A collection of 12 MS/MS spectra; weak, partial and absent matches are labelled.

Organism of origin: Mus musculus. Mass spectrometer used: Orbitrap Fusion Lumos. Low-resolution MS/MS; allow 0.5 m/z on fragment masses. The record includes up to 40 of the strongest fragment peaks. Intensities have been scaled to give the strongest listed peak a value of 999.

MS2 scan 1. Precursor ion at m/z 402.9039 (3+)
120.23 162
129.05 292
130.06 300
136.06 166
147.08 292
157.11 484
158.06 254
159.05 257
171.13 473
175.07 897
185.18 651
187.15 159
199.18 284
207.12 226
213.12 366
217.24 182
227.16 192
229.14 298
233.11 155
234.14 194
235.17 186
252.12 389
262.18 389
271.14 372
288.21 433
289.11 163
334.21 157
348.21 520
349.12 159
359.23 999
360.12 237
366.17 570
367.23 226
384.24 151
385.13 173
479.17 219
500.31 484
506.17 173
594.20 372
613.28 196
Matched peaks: no ion series assigned
Best hit: none found

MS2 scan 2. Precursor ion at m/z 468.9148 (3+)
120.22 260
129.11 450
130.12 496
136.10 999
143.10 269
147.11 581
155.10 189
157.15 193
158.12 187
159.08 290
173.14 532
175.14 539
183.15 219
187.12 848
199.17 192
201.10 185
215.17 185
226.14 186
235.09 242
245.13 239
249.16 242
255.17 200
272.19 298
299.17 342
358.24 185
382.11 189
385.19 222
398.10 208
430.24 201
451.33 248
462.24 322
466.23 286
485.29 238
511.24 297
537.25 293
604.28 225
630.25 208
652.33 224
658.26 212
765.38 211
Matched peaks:
175.14 → y1
272.19 → y2
382.11 → y6++
604.28 → y11++
652.33 → y12++
199.17 → b2
385.19 → b4
157.15 → y1-H2O
451.33 → y4-NH3
537.25 → y5-H3PO4
255.17 → y2-NH3 or y6+++
511.24 → y9++ or b6-H2O
Best hit: TPVSGSLKS(+79.97)PVPR
Estimated probability: 65%
Runners-up: TADKIELGDSDLK (10%)

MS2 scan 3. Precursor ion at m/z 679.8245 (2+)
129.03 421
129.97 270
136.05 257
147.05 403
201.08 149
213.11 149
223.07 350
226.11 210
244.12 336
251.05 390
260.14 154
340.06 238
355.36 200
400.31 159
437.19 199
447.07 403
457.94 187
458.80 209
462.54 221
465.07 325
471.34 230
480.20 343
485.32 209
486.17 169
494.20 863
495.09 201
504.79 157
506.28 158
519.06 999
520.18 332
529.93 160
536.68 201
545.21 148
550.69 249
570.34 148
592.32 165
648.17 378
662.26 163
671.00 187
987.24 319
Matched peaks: no ion series assigned
Best hit: unknown

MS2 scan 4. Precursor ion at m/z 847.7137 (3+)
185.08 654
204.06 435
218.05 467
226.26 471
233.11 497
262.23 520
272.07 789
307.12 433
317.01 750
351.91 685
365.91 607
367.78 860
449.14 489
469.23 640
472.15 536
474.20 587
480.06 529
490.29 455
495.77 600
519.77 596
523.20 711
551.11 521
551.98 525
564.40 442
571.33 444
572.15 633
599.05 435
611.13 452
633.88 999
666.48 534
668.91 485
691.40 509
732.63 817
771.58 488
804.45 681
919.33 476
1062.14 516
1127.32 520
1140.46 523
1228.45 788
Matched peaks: no ion series assigned
Best hit: no reliable match

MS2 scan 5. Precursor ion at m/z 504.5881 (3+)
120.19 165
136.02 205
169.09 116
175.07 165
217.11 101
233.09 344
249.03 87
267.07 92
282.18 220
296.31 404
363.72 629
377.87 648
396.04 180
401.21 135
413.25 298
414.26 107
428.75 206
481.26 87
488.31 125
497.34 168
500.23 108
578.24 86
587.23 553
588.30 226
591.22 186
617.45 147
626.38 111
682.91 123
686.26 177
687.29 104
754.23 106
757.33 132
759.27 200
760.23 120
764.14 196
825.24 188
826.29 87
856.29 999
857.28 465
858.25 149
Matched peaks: no ion series assigned
Best hit: no reliable match

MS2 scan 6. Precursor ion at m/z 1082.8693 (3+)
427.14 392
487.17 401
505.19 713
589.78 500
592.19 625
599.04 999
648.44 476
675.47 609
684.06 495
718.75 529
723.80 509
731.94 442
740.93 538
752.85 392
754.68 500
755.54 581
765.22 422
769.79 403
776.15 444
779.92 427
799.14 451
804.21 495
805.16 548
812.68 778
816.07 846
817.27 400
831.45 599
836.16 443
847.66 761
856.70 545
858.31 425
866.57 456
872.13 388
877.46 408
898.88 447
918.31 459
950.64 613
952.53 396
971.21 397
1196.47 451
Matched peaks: no ion series assigned
Best hit: none found

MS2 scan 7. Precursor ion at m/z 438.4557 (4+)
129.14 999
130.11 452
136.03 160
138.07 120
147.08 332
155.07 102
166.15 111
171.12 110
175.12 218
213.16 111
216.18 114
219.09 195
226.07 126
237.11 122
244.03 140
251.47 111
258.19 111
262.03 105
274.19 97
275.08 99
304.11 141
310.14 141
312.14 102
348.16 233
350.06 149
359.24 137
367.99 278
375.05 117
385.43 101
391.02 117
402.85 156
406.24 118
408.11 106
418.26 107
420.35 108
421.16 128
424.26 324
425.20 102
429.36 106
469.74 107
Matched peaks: no ion series assigned
Best hit: no peptide assigned

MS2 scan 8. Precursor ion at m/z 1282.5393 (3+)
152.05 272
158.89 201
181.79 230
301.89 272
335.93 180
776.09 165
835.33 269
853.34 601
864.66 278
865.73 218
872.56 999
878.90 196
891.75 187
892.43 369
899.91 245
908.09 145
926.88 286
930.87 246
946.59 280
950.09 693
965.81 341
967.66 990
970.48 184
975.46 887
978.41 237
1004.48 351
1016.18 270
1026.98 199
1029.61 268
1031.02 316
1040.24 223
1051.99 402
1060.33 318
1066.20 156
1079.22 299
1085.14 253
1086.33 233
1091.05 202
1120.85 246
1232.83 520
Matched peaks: no ion series assigned
Best hit: unknown

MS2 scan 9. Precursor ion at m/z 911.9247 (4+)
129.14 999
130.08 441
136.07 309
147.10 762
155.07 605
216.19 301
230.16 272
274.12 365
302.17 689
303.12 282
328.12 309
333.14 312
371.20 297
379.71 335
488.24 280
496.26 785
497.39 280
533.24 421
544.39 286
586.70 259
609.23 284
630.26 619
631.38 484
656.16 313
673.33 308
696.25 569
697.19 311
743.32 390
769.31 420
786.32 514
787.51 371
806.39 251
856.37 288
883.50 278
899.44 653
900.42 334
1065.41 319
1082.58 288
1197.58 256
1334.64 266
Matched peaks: no ion series assigned
Best hit: none found

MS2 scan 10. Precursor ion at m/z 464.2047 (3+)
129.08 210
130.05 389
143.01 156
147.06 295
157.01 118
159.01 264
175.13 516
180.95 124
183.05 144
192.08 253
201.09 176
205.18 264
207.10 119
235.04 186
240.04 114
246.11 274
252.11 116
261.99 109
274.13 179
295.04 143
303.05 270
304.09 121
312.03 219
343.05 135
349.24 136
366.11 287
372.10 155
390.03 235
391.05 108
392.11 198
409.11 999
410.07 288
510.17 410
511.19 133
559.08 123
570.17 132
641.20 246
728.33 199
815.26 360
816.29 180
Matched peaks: no ion series assigned
Best hit: no peptide assigned

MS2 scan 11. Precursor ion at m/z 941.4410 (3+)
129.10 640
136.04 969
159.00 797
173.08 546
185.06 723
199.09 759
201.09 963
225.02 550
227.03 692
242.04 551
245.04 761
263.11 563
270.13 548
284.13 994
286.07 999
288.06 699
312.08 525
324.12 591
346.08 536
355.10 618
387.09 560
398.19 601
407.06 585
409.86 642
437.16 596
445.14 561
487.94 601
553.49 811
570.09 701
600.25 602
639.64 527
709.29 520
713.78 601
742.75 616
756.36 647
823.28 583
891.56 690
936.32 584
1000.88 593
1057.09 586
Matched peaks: no ion series assigned
Best hit: not identified

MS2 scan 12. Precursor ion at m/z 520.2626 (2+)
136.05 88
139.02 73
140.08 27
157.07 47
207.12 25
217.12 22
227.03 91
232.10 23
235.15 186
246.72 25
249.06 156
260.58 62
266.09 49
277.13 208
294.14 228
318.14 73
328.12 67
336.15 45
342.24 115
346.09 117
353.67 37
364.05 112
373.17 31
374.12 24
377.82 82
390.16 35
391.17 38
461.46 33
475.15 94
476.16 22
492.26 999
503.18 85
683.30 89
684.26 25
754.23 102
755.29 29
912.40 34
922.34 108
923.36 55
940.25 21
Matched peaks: no ion series assigned
Best hit: unknown